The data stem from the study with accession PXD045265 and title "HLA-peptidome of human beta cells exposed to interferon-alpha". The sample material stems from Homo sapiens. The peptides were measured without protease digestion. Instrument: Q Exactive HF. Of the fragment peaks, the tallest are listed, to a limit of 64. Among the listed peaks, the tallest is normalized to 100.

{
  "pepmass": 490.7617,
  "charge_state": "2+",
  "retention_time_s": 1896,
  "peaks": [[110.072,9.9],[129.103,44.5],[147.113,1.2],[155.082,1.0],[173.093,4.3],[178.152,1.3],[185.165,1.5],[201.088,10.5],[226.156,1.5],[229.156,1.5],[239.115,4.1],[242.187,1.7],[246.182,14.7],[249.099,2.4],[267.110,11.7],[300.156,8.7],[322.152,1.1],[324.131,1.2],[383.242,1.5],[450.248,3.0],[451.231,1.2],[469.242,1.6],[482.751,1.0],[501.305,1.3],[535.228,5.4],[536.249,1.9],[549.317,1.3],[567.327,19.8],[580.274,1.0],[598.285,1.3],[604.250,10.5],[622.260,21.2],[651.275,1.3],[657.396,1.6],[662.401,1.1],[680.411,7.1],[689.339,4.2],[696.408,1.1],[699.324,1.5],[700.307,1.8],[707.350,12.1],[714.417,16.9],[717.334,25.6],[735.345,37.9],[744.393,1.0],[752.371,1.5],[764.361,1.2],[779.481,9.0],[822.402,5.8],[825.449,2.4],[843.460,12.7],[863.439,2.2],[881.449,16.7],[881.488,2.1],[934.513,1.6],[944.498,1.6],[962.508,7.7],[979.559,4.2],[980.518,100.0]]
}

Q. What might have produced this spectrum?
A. HEGPNSLKV
Certainty: 99%
Could also be: nothing close

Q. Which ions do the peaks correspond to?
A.
| m/z | ion |
|---|---|
| 246.18 | y2 |
| 657.40 | y6 |
| 714.42 | y7 |
| 843.46 | y8 |
| 267.11 | b2 |
| 324.13 | b3 |
| 535.23 | b5 |
| 622.26 | b6 |
| 735.35 | b7 |
| 863.44 | b8 |
| 229.16 | y2-NH3 |
| 696.41 | y7-H2O |
| 825.45 | y8-H2O |
| 249.10 | b2-H2O |
| 604.25 | b6-H2O |
| 717.33 | b7-H2O |
| 239.12 | a2 |
| 707.35 | a7 |
| 980.52 | p |
| 110.07 | imm(H) |
Likely interfering peptide: AEVLPSHKV (2+), giving b2 201.09, b3 300.16, y3 383.24, y5 567.33, y6 680.41, y7 779.48